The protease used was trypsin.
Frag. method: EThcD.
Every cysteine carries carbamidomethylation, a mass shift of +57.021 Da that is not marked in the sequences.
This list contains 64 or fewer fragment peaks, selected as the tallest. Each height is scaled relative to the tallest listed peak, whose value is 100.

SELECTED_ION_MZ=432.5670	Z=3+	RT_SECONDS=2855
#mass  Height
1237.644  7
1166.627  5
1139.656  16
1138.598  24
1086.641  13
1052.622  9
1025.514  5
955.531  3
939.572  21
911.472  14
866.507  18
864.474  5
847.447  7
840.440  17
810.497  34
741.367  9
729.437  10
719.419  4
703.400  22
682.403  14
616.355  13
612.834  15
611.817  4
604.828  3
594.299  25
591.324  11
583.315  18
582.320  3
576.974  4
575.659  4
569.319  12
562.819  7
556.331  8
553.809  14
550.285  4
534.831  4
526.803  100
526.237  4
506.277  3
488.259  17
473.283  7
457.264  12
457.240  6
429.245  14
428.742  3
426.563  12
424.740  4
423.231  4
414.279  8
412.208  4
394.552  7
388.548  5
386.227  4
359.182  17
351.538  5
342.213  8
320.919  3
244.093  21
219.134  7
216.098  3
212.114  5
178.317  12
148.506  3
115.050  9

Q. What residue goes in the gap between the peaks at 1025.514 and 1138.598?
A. The difference is 113.084, which corresponds to leucine or isoleucine (L/I), residue mass 113.084.

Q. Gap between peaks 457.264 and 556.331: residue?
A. Difference 99.067, in line with valine (V) (residue mass 99.068).

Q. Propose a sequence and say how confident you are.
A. GGEPVHFVANIR, firm, 99%

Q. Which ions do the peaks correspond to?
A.
m/z 115.050: b2
m/z 216.098: a3
m/z 244.093: b3
m/z 351.538: y9³⁺
m/z 386.227: z3
m/z 394.552: y10³⁺
m/z 412.208: b8²⁺
m/z 426.563: precursor-H2O³⁺
m/z 428.742: y7²⁺
m/z 457.240: c5
m/z 457.264: z4
m/z 473.283: y4
m/z 526.803: y9²⁺
m/z 556.331: z5
m/z 582.320: y10-H2O²⁺
m/z 583.315: z10²⁺
m/z 591.324: y10²⁺
m/z 594.299: c6
m/z 703.400: z6
m/z 719.419: y6
m/z 741.367: c7
m/z 840.440: c8
m/z 911.472: c9
m/z 1025.514: c10
m/z 1138.598: c11
m/z 1166.627: z10+H